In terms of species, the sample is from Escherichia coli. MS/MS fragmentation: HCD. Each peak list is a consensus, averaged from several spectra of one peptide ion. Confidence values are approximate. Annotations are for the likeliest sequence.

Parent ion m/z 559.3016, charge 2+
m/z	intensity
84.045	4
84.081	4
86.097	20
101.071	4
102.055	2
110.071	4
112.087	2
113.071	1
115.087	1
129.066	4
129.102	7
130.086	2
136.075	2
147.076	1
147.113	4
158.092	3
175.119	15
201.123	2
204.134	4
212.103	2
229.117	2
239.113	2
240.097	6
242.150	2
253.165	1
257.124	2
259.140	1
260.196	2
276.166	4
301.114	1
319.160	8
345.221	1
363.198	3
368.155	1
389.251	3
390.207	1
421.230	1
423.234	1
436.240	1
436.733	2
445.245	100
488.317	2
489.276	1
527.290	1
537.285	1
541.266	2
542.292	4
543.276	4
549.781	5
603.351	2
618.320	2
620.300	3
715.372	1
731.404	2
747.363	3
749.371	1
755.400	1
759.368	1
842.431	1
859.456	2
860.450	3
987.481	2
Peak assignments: 175.119 = y1 +R, 276.166 = y2 +T, 363.198 = y3 +S, 620.300 = y5 +QE, 445.245 = y7^2 +IR, 229.117 = b2 +ID, 755.400 = b6, 842.431 = b7 +S, 158.092 = y1-NH3, 259.140 = y2-NH3, 759.368 = y6-NH3, 436.240 = y7-H2O^2, 436.733 = y7-NH3^2, 987.481 = y8-NH3, 201.123 = a2, 527.290 = internal IRQE, 84.045 = imm(E-H2O), 86.097 = imm(L/I), 101.071 = imm(Q), 102.055 = imm(E), 112.087 = imm(R-NH3)
Top candidate: IDIRQESTR, secure
Formula: C45H80N16O17
Calculated monoisotopic mass: 1116.5887 Da
Matched intensity: 62%
Backbone bonds with an ion: 5 of 8
Species: Escherichia coli
Order not shown by the fragments: I1-D2, I3-R4, Q5-E6